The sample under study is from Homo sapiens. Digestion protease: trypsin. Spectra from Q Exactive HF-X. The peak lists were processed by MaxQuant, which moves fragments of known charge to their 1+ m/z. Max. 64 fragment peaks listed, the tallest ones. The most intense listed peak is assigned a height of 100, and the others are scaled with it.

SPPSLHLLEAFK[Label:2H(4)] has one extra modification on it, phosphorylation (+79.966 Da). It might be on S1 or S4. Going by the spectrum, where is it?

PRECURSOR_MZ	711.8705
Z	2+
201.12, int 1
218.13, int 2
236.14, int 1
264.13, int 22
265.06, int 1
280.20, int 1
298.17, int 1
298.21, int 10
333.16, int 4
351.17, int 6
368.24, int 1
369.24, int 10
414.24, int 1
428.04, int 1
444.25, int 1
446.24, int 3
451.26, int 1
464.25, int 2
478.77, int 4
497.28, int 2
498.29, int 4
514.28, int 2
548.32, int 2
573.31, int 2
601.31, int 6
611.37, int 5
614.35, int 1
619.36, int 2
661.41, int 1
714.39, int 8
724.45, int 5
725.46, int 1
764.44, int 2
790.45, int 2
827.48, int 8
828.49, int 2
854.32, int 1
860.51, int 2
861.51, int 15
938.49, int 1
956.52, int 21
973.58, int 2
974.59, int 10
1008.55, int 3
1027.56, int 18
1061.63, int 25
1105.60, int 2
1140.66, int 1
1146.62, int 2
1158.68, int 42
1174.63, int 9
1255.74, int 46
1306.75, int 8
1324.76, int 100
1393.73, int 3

Localized to S1: S[Phospho]PPSLHLLEAFK[Label:2H(4)]. Placement on S1 fits y9 at 1061.63, y10 at 1158.68 and y11 at 1255.74; placement on S4 does not.

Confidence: very high, 99%
Fragment matches: 201.12 SL internal, 264.13 b3-H3PO4, 265.06 b2, 280.20 y2-H2O, 298.17 PSL internal, 298.21 y2, 351.17 b4-H3PO4, 369.24 y3, 414.24 b8-H3PO4^2, 451.26 SLHL internal, 464.25 b5-H3PO4, 478.77 b9-H3PO4^2, 498.29 y4, 514.28 b10-H3PO4^2, 548.32 PSLHL internal, 601.31 b6-H3PO4, 611.37 y5, 619.36 y11-H2O^2, 661.41 PSLHLL internal, 714.39 b7-H3PO4, 724.45 y6, 827.48 b8-H3PO4, 828.49 b8-H3PO4 13C, 861.51 y7, 956.52 b9-H3PO4, 974.59 y8, 1027.56 b10-H3PO4, 1061.63 y9, 1140.66 y10-H2O, 1158.68 y10, 1174.63 b11-H3PO4, 1255.74 y11